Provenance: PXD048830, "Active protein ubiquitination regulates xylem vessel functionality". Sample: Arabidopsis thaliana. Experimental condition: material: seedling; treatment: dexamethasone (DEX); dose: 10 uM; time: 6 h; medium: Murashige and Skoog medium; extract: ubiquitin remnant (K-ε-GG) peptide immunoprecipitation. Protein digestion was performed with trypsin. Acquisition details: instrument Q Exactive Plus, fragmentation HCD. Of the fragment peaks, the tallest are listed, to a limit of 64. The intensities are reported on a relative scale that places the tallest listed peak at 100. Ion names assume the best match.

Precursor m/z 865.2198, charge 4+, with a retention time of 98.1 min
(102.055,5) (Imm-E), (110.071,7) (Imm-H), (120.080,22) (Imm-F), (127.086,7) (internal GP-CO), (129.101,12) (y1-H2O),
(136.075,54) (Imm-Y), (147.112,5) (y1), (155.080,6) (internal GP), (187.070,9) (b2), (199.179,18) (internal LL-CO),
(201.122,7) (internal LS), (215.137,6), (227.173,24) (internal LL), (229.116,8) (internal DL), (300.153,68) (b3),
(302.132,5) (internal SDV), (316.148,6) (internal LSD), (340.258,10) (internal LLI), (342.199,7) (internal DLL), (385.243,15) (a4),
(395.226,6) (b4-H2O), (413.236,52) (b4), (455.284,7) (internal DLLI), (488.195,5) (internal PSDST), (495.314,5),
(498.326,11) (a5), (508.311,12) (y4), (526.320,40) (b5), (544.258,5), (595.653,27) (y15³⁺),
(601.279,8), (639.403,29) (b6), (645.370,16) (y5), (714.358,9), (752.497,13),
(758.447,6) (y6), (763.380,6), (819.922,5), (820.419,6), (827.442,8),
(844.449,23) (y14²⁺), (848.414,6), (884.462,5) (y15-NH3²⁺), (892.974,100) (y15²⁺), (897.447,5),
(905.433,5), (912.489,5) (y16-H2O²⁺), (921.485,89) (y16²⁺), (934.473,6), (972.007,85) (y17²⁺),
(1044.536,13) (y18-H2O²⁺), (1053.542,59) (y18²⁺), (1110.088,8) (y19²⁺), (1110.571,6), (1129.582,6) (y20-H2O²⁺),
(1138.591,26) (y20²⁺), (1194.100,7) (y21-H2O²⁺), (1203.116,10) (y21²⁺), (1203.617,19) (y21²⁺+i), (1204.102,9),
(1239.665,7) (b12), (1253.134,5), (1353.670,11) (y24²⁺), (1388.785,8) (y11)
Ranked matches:
  ADLLILLSDVEGLYTGPPSDSTSK[+114.0429]LIHTFIK: confident
Chemical formula: C157H253N37O50 | Backbone bonds with an ion: 19 of 30